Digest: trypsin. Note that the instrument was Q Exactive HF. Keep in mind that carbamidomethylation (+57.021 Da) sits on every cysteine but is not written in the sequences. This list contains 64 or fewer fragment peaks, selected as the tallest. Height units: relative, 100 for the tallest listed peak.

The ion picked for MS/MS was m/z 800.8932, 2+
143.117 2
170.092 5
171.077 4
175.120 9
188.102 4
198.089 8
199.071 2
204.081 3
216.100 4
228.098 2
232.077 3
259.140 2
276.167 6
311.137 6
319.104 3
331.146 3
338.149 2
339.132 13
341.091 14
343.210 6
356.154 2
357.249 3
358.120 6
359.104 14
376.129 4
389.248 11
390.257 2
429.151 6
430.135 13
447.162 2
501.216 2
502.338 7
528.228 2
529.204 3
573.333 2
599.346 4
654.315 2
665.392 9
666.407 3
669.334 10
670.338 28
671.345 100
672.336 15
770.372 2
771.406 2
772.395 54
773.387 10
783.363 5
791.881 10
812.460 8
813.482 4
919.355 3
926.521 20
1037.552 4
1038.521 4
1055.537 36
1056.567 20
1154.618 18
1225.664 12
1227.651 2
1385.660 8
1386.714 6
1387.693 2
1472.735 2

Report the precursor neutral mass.
The value is 1599.772 Da, the product of (m/z − 1.00728) and 2.

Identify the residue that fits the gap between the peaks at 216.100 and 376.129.
It works out to 160.029, which fits cysteine (C) with carbamidomethylation (residue mass 160.031).

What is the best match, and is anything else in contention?
QSCAVENFYILTR (0.99)

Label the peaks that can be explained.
[(175.120, "y1"), (276.167, "y2"), (389.248, "y3"), (502.338, "y4"), (665.392, "y5"), (812.460, "y6"), (926.521, "y7"), (1055.537, "y8"), (1154.618, "y9"), (1225.664, "y10"), (1472.735, "y12"), (216.100, "b2"), (376.129, "b3"), (447.162, "b4"), (259.140, "y2-17"), (1037.552, "y8-18"), (1038.521, "y8-17"), (198.089, "b2-18"), (199.071, "b2-17"), (358.120, "b3-18"), (359.104, "b3-17"), (429.151, "b4-18"), (430.135, "b4-17"), (528.228, "b5-18"), (529.204, "b5-17"), (919.355, "b8-17"), (188.102, "a2"), (791.881, "precursor-18^2"), (331.146, "internal CAV")]